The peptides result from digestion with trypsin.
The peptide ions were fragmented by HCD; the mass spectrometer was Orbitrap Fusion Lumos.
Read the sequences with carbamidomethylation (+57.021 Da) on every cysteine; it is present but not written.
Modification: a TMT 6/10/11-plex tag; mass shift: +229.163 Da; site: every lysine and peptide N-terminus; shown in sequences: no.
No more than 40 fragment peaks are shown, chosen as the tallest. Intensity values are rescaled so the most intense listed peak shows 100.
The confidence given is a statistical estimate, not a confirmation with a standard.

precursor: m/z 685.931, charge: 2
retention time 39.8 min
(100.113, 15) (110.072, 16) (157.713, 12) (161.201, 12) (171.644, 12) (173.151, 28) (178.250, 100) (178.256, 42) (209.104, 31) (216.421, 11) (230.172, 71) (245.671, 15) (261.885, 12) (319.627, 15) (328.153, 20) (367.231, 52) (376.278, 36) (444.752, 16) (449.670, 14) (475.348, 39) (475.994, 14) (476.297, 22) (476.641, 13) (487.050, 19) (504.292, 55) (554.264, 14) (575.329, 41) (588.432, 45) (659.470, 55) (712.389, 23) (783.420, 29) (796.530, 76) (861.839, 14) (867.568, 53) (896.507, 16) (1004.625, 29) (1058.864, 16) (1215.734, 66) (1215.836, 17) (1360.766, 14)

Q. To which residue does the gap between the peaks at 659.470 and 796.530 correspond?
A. The peaks are 137.060 apart, matching histidine (H) with residue mass 137.059.

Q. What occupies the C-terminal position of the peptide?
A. K, lysine.

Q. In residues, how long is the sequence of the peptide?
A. 8 residues in total.

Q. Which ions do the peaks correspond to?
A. 376.278 = y1 +K, 475.348 = y2 +V, 588.432 = y3 +I, 659.470 = y4 +A, 796.530 = y5 +H, 867.568 = y6 +A, 1004.625 = y7 +H, 367.231 = b1 +H, 504.292 = b2 +H, 575.329 = b3 +A, 712.389 = b4 +H, 783.420 = b5 +A, 896.507 = b6 +I, 476.297 = a2, 209.104 = internal HA, 110.072 = H immonium, 230.172 = whole tag

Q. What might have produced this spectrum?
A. HHAHAIVK (very high)

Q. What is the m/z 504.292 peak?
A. The ion b2 accounts for m/z 504.292: the first 2 residues (HH), charge 1+.

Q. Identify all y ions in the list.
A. y1, y2, y3, y4, y5, y6 and y7.

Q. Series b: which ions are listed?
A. b1, b2, b3, b4, b5 and b6.